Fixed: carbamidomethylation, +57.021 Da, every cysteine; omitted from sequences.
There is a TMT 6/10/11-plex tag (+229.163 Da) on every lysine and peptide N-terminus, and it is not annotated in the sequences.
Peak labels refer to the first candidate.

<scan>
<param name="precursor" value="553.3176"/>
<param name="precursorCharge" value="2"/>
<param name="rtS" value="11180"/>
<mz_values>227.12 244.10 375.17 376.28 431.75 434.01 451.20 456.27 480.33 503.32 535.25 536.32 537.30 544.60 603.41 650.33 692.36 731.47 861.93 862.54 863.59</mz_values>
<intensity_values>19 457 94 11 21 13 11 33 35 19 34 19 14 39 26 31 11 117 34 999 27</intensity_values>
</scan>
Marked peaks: y2-NH3 (227.12); y2 (244.10); y3 (375.17); y3 M+1 (376.28); b2 (456.27); b3 (603.41); y5 (650.33); b4 (731.47); b5 (862.54); b5 M+1 (863.59)
Proposed sequence: LIFQMPQ [0.99]
Formula: C49[13C]4H85N10[15N]O12S
Error: +0.2 ppm
Explained intensity: 88%
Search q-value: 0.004
Order not fixed by the main ion series: L1-I2, P6-Q7

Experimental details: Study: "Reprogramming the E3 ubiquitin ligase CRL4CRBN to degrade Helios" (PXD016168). The sample material stems from Homo sapiens. Recorded for this sample: run type: fraction series; strain: Jurkat; material: cells; health: T-cell acute lymphoblastic leukemia cell line; time: 4 hours; tmt channels: vehicle (DMSO) x3, ALV1 1 µM, ALV2 1 µM; fraction: 7. Proteins were proteolysed with trypsin. MS instrument: Orbitrap Fusion Lumos | fragmentation: CID. The fragment scans are low resolution (about ±0.5 m/z).